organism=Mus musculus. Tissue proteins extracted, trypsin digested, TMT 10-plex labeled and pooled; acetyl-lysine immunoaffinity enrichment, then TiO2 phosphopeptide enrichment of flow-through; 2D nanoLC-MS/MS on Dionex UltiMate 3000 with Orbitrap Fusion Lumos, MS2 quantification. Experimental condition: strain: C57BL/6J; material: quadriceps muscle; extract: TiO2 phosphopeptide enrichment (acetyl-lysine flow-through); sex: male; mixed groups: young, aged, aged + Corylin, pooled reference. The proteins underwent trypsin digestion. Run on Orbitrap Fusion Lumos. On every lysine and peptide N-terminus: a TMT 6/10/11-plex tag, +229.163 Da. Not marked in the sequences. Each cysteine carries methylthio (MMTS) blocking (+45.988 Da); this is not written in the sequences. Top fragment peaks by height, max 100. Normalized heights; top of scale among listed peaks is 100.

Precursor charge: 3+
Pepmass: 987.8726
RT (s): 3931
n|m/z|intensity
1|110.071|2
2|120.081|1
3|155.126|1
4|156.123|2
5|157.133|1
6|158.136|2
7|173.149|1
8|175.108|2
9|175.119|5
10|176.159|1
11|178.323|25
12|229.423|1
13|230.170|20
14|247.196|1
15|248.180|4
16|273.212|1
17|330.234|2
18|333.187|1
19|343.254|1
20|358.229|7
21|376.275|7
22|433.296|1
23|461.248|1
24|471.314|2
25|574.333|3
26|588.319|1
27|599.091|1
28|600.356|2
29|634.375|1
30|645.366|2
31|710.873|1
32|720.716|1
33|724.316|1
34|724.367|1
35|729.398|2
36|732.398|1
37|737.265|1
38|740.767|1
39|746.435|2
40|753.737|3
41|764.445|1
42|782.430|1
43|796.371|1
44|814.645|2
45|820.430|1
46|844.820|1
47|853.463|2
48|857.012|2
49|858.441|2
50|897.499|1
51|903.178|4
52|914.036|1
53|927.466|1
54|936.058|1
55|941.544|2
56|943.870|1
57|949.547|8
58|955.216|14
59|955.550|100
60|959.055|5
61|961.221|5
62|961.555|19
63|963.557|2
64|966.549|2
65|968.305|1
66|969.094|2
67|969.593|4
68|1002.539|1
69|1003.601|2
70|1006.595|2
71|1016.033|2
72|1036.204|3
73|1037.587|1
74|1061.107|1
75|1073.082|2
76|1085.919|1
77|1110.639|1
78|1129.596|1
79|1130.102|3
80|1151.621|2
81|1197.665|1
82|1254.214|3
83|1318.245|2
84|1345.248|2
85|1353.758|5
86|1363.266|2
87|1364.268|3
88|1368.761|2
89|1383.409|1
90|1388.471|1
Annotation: 175.12 [y1], 333.19 [y3], 461.25 [y4], 574.33 [y5], 645.37 [y6], 782.43 [y7], 853.46 [y8], 966.55 [y9], 1037.59 [y10], 1151.62 [y11], 969.09 [y14^2], 358.23 [b1], 471.31 [b2], 600.36 [b3], 729.40 [b4], 858.44 [b5], 746.44 [y12-17^2], 1003.60 [y15-98^2], 927.47 [b6-98], 857.01 [b9-98^2], 914.04 [b10-98^2], 949.55 [b11-98^2], 330.23 [a1], 955.22 [precursor-98^3], 110.07 [imm(H)], 230.17 [tag ion], 969.59 [y14^2 M+1]
Suggested sequence: QLEEES[+79.9663]KAKNALAHALQSAR
Confidence: very strong
Mods: phosphorylation on S6 | Formula: C116[13C]12H217N33[15N]3O41P | Theoretical neutral mass: 2960.6053 Da | Precursor error: -3.2 ppm | Explained intensity: 27% | Bond coverage: 16 of 19 | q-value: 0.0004 | Protein match: Myosin-4 (Myh4, Q5SX39) | Location: 1322-1341 | Species: Mus musculus